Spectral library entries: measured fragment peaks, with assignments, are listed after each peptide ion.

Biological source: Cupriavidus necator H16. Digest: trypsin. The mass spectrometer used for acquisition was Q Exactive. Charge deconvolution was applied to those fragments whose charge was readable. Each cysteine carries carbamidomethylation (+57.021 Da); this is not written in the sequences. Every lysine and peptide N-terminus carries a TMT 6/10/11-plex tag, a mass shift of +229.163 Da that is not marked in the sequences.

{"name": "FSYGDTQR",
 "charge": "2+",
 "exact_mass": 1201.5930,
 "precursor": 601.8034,
 "peaks": [[101.072,4,"imm Q"],[110.072,8],[112.088,5,"imm R-NH3"],[116.071,3],[120.082,3,"imm F"],[136.076,6,"imm Y"],[157.109,2,"y1-H2O"],[158.093,5,"y1-NH3"],[159.114,2],[173.151,5],[174.125,4],[175.120,25,"y1"],[186.154,5],[230.115,3],[230.171,40,"intact tag"],[255.149,2],[269.125,2],[285.154,5],[301.209,3],[343.255,3],[349.245,4,"a1"],[368.194,3],[376.277,10],[377.241,5,"b1"],[404.227,19,"y3"],[416.236,6],[464.272,5,"b2"],[465.795,8],[501.323,2],[503.267,3],[504.335,3],[529.322,3],[605.384,4],[627.335,3,"b3"],[656.396,3],[674.404,3],[684.357,4,"b4"],[689.407,2],[718.468,4],[773.454,4],[776.464,3],[799.384,18,"b5"],[826.370,4,"y7"],[844.383,2],[852.487,3],[900.430,3,"b6"],[918.583,3],[931.585,39],[973.435,2],[1027.652,27],[1029.588,4],[1030.462,3],[1043.619,2],[1046.511,3],[1047.494,9],[1048.484,15],[1048.601,5],[1068.670,4],[1070.662,11],[1087.686,100],[1103.651,3],[1184.707,5],[1202.608,32,"precursor"],[1202.724,15]]}
Posterior probability: 99%